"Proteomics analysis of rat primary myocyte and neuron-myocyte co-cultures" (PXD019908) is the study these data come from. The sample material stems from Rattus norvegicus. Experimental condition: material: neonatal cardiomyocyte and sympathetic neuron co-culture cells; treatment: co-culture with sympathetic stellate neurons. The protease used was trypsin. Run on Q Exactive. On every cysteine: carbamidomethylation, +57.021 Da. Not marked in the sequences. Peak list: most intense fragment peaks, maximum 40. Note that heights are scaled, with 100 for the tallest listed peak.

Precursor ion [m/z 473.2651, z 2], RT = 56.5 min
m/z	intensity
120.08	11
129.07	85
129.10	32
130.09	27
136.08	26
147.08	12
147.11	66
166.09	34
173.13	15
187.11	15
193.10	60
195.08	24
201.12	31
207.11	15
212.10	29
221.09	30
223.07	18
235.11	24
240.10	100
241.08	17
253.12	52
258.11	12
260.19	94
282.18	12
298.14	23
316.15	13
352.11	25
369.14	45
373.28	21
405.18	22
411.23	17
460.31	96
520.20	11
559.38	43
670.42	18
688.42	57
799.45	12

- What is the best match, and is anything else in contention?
  EQEVSILK
Confidence: 99%
Runners-up: none found

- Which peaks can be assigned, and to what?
  129.10 -> y1-H2O, 130.09 -> y1-NH3, 147.11 -> y1, 173.13 -> int(SI-CO), 187.11 -> int(VS), 201.12 -> int(SI), 240.10 -> b2-H2O, 241.08 -> b2-NH3, 258.11 -> b2, 260.19 -> y2, 298.14 -> int(EVS-H2O), 316.15 -> int(EVS), 369.14 -> b3-H2O, 373.28 -> y3, 460.31 -> y4, 559.38 -> y5, 670.42 -> y6-H2O, 688.42 -> y6, 799.45 -> y7-NH3

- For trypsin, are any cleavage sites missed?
  None present.